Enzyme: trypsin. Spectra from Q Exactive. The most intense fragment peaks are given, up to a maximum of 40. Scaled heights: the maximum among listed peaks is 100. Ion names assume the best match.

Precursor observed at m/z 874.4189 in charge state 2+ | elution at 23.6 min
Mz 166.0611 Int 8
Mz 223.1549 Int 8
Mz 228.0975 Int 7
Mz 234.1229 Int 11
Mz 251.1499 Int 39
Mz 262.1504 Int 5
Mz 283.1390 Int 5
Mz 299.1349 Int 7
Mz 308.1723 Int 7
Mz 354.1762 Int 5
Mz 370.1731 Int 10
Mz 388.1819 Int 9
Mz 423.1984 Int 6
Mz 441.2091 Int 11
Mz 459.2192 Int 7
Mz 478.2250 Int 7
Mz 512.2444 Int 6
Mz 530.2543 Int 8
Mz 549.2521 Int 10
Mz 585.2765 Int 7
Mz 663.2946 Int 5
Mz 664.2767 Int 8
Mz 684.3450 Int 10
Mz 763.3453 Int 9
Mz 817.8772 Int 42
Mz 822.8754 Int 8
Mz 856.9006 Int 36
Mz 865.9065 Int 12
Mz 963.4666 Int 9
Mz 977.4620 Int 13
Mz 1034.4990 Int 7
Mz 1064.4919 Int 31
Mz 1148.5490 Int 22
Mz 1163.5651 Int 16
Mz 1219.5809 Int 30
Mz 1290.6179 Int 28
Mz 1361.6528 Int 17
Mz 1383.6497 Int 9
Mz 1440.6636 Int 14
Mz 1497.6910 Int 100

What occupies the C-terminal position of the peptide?
The residue is arginine (R).

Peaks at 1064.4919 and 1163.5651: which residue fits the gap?
Taking the difference yields 99.0732, in agreement with valine (V), residue mass 99.0684.

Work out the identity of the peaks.
a_2 (223.1549) | b_2 (251.1499) | y_2 (262.1504) | b_3 (308.1723) | y_4 (478.2250) | b_6 (585.2765) | b_7 (684.3450) | y_16 2+ (817.8772) | p-NH3 2+ (865.9065) | y_9 (977.4620) | y_10 (1064.4919) | y_11 (1163.5651) | y_13 (1383.6497) | y_14 (1440.6636) | y_15 (1497.6910)

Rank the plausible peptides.
LHGGGYVSSGQNLSESR
Probability correct: 99%
Competing matches: n/a
Further peaks fit a co-eluting peptide: ASSAAAAANATVVDSNAEK, 2+, precursor 874.42. Ions: b_5 (388.1819) | b_6 (459.2192) | b_7 (530.2543) | y_6 (663.2946)